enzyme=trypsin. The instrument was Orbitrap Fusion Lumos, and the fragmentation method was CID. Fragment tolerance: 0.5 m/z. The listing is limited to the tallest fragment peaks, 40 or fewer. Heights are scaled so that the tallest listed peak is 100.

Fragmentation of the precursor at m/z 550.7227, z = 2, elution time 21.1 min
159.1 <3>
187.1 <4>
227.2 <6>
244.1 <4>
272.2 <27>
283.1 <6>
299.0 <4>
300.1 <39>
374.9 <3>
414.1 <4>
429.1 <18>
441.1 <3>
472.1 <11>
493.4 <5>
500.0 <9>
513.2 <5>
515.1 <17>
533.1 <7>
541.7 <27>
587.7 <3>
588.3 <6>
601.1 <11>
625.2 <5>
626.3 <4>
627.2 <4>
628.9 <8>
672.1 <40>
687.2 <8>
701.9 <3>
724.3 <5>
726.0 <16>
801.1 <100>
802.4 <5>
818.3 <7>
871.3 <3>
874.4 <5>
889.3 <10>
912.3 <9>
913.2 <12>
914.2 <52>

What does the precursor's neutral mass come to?
Take the m/z, subtract 1.00728, multiply what remains by 2, and you get 1099.431 Da.

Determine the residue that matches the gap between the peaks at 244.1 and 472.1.
The spacing of 228.0 matches cysteine (C) with N-ethylmaleimide, whose residue mass is 228.1.

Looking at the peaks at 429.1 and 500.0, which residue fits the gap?
Observed difference: 70.9. Matching residue: alanine (A). Residue mass: 71.0.

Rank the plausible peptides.
AC[Nethylmaleimide]EAEC[Nethylmaleimide]PK (high)

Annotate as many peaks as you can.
{"y6": 801.1, "y5": 672.1, "b2": 300.1, "precursor-H2O^2+": 541.7, "b3": 429.1, "y7^2+": 515.1, "y3": 472.1, "y4": 601.1, "b4": 500.0, "b5": 628.9, "y2": 244.1}

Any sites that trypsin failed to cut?
No site was missed.

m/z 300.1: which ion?
That's b2 at m/z 300.1, in other words the first 2 residues (AC), charge 1+.